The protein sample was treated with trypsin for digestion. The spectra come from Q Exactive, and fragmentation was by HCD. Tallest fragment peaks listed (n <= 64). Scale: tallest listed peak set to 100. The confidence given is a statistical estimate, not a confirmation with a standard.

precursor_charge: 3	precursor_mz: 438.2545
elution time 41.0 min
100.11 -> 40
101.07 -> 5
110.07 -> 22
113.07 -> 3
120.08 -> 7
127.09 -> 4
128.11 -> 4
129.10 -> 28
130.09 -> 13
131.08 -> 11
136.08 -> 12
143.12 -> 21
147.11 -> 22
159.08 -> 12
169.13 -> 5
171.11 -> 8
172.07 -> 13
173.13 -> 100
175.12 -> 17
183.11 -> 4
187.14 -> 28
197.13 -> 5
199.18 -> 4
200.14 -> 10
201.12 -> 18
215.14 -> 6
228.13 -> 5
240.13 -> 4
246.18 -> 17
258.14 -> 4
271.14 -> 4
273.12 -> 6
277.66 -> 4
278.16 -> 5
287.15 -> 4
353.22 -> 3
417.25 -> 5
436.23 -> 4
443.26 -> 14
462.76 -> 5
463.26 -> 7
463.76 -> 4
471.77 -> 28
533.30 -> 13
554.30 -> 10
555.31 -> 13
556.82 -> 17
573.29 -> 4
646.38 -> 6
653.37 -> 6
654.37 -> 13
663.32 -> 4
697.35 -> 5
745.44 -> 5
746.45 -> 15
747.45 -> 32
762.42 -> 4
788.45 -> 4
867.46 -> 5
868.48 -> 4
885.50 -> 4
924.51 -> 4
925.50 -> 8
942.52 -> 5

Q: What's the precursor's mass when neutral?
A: 1311.742 Da. Working: subtract the proton mass 1.00728 from the m/z, then multiply by 3.

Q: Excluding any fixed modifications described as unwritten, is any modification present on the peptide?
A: Modifications to report: none.

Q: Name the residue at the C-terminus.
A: Lysine (K).

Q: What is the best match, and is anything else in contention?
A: SLGLGPGEKVEVK
Probability correct: 99%

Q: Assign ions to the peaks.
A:
y1-H2O	129.10
y1-NH3	130.09
y1	147.11
a2	173.13
b2-H2O	183.11
b2	201.12
int GLG	228.13
b3-H2O	240.13
y2	246.18
b3	258.14
b4-H2O	353.22
y8^2	443.26
y9-H2O^2	462.76
y9^2	471.77
y11^2	556.82
y7	788.45
y8-NH3	868.48
y8	885.50
y9-H2O	924.51
y9-NH3	925.50
y9	942.52

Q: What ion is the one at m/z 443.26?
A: The ion observed at m/z 443.26 is y8^2. It represents the last 8 residues (PGEKVEVK), charge 2+.